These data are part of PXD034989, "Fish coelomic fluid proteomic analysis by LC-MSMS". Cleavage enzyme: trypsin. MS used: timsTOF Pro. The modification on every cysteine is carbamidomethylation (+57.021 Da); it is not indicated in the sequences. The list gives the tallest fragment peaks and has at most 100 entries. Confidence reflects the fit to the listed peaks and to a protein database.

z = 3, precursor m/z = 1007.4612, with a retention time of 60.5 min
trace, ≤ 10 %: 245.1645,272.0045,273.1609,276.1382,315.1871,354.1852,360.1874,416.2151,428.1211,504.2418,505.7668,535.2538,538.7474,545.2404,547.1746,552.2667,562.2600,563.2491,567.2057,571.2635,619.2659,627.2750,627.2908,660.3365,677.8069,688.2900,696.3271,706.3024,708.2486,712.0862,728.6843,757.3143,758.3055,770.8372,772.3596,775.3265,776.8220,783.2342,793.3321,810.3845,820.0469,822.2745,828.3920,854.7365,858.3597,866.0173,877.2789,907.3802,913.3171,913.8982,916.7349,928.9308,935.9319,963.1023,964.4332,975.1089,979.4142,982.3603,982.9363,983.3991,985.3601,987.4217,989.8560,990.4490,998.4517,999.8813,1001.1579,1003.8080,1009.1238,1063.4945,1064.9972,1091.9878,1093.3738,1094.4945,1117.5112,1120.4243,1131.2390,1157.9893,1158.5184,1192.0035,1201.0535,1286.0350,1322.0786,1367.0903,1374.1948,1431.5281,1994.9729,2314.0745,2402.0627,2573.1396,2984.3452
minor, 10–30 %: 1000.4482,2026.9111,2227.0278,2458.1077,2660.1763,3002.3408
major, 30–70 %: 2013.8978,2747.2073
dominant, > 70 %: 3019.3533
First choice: VFNSDGSSTVTVQSAGDTHHFDLNQDNK
P(correct): 90%
Modified residues: none; Theoretical neutral mass: 3019.3544 Da; Explained intensity: 19%; Source protein: Alpha-2-macroglobulin-like isoform X4 (LOC109103357, A0A9Q9X523); Residues whose order the peaks leave open: V1-N3, T11-V12, Q13-A15, G16-N24, Q25-K28
Interpreted peaks: {"y4": 504.2418, "y13^2": 770.8372, "y16^2": 913.8982, "y18": 2026.9111, "y19^2": 1063.4945, "y20": 2227.0278, "y21": 2314.0745, "y22^2": 1201.0535, "y23": 2458.1077, "y24": 2573.1396, "y25": 2660.1763, "b5": 563.2491, "y7-18": 828.3920, "y25-17^2": 1322.0786, "b5-18": 545.2404}